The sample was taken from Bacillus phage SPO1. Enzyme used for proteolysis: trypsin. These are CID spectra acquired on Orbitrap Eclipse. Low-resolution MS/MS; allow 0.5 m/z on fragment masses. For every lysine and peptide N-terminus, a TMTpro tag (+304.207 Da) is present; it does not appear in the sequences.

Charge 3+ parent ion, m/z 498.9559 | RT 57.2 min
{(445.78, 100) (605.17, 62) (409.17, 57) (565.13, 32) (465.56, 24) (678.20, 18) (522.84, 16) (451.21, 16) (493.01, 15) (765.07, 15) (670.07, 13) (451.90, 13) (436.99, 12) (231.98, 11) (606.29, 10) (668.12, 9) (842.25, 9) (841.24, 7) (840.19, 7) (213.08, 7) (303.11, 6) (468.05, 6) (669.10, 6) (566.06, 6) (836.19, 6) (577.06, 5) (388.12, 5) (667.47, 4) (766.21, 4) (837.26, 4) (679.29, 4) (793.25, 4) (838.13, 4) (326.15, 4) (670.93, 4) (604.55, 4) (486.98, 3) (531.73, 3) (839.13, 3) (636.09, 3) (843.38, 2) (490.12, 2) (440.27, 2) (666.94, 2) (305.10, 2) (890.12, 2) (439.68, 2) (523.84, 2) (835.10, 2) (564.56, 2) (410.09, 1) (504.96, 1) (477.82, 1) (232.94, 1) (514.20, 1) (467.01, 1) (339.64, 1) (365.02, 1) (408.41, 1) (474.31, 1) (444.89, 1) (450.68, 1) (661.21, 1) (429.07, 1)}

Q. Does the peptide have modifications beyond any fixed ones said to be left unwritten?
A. The answer is no.

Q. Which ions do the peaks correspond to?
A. 445.78: y5^2, 605.17: b2, 409.17: b4^2, 565.13: y2, 465.56: b5^2, 678.20: y3, 522.84: b6^2, 451.21: y1, 493.01: p-H2O^3, 606.29: b2 isotope, 303.11: b2^2, 468.05: b1, 566.06: y2 isotope, 577.06: a2, 679.29: y3 isotope, 793.25: y4

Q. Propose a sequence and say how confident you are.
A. YHPDINK
Confidence in the match: very strong
Other possibilities: none

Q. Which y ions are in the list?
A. y1, y2, y3, y4 and y5.